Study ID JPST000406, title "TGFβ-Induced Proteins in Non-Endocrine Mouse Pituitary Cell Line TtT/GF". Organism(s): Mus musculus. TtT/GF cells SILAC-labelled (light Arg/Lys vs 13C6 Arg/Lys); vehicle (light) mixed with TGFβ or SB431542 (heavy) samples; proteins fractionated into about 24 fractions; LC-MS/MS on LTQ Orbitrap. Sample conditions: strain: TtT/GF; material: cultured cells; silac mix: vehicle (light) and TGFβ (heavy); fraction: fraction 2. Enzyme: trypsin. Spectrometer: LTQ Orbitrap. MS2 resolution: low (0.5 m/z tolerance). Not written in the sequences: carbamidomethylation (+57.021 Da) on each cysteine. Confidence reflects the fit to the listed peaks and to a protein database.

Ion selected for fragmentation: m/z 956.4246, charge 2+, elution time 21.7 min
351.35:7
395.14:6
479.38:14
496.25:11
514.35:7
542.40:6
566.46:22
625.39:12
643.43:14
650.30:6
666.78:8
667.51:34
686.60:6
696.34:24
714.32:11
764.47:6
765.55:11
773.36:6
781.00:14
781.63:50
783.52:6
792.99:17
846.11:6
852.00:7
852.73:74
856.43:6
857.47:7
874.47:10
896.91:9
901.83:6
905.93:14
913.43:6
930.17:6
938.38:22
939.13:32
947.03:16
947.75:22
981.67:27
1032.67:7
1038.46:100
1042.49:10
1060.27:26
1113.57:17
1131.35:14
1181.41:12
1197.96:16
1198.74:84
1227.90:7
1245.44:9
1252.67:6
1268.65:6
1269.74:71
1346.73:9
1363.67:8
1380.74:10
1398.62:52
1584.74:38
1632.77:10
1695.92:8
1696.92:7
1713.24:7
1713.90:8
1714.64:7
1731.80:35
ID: TPEGEEACGEANTSQAVR[+6.0201]
Match probability: 0.99
Modifications: a heavy SILAC label on R18 | Calculated mass: 1910.8372 Da | Precursor error: -1.3 ppm | Intensity explained: 78% | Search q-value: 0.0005 | Protein: Vasorin (Vasn, Q9CZT5) | Order taken from the database: G4-E5
Annotation: y3 at 351.35, y4 at 479.38, b5-H2O at 496.25, b5 at 514.35, y5 at 566.46, b6-H2O at 625.39, b6 at 643.43, y6 at 667.51, a7 at 686.60, b7-H2O at 696.34, b7 at 714.32, y7 at 781.63, y15^2+ at 792.99, y8 at 852.73, b8-H2O at 856.43, b8 at 874.47, y17^2+ at 905.93, b9-H2O at 913.43, precursor-H2O^2+ at 947.75, y9 at 981.67, y10 at 1038.46, b10-H2O at 1042.49, b10 at 1060.27, b11-H2O at 1113.57, b11 at 1131.35, y11 at 1198.74, b12 at 1245.44, y12-NH3 at 1252.67, y12 at 1269.74, b13 at 1346.73, y13-H2O at 1380.74, y13 at 1398.62, y15 at 1584.74, b16 at 1632.77, y16-H2O at 1695.92, y16 at 1713.90, b17-NH3 at 1714.64, b17 at 1731.80